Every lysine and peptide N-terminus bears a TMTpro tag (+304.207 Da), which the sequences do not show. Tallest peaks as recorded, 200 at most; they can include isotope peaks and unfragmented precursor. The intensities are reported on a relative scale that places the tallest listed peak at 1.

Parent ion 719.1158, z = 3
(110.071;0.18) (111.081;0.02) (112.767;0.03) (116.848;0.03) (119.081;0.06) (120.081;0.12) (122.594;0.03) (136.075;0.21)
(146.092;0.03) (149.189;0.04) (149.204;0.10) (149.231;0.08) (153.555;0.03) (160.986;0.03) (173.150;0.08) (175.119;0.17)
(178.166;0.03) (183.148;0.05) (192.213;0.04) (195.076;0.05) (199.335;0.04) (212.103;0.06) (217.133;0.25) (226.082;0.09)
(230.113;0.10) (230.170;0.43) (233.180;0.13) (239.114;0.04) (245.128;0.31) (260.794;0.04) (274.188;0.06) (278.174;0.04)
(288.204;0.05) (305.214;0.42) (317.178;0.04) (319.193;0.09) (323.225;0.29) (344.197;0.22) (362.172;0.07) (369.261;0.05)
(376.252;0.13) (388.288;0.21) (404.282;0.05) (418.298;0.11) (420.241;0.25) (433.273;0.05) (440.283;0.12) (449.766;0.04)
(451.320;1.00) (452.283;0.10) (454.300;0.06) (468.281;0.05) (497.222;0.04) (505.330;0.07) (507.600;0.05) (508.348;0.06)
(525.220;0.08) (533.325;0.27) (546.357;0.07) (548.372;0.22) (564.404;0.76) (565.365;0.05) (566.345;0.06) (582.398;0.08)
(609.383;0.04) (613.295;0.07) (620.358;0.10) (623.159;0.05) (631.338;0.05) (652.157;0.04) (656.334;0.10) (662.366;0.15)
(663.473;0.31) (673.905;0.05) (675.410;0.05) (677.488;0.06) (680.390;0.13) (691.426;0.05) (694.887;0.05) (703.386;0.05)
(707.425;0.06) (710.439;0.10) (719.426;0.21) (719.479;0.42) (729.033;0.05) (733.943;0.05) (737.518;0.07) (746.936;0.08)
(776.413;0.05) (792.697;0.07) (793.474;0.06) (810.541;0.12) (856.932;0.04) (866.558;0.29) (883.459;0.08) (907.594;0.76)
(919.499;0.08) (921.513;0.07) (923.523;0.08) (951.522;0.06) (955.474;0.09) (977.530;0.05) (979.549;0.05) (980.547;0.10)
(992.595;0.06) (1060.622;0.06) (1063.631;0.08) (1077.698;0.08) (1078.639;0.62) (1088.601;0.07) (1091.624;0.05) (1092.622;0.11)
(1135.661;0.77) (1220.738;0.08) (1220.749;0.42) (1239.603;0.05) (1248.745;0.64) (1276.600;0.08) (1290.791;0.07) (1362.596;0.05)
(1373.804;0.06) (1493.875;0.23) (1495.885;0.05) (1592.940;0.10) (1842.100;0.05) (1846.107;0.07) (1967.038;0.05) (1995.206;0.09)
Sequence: KEPDGIPFVLK
Assignment confidence: high, 99%
PTMs: only the fixed ones | Calculated monoisotopic mass: 2154.3234 Da | Backbone bonds with an ion: 9 of 10 | Source protein: Rho GTPase-activating protein 29 (Arhgap29, Q8CGF1)
Fragment assignments:
mz,ion
120.081,immonium F
305.214,cleaved tag
344.197,internal-PFV
369.261,b1(2+)
451.320,y1
454.300,y5(2+)
564.404,y2
663.473,y3
737.518,b1
746.936,b8(2+)
810.541,y4
866.558,b2
907.594,y5
1060.622,b4-18
1077.698,y7
1078.639,b4
1135.661,b5
1220.749,a6
1248.745,b6

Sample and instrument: The sample was obtained from Mus musculus. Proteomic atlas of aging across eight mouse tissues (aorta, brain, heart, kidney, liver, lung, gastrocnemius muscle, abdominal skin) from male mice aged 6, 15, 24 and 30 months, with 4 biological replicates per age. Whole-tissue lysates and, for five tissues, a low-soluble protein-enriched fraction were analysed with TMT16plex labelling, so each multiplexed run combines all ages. Sample conditions: strain: C57BL/6J; genotype: wild type; mixed in run: ages 6, 15, 24 and 30 months. The peptides result from digestion with trypsin. Mass spectrometer used: Orbitrap Fusion Lumos.